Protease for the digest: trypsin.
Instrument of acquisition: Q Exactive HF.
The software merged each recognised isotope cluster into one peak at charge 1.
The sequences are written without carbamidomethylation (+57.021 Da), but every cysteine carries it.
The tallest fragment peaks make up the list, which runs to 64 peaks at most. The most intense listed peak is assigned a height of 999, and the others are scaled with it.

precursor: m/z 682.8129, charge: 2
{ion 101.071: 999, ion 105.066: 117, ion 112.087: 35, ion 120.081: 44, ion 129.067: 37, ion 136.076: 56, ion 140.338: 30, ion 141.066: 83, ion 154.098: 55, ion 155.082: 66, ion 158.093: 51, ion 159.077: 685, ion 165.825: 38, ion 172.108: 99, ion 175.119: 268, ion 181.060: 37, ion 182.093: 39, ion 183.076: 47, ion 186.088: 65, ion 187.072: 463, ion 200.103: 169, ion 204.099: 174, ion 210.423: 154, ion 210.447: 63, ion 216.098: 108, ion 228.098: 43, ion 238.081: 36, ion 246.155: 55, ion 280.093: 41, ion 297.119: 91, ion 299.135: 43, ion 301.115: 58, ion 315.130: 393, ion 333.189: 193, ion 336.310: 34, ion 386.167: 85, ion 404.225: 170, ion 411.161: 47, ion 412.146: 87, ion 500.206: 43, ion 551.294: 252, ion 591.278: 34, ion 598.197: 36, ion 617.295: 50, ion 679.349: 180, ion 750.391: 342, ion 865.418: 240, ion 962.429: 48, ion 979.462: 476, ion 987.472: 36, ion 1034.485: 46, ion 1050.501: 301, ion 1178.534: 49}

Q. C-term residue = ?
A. R, arginine.

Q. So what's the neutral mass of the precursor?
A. Neutral mass: 1363.611 Da; formula: (m/z − 1.00728) × 2.

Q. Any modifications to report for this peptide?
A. None to report.

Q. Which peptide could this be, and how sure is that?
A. DAQANDAQFASAR
Confidence in the match: 0.99

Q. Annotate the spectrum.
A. 101.07 (immonium Q); 112.09 (immonium R-NH3); 120.08 (immonium F); 158.09 (y1-NH3); 159.08 (a2); 172.11 (int. AQ-CO); 175.12 (y1); 186.09 (int. AN); 187.07 (b2); 200.10 (int. AQ); 246.16 (y2); 297.12 (b3-H2O); 301.12 (int. AND); 315.13 (b3); 333.19 (y3); 386.17 (b4); 404.23 (y4); 500.21 (b5); 551.29 (y5); 679.35 (y6); 750.39 (y7); 865.42 (y8); 962.43 (y9-NH3); 979.46 (y9); 1050.50 (y10)

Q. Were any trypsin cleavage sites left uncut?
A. None.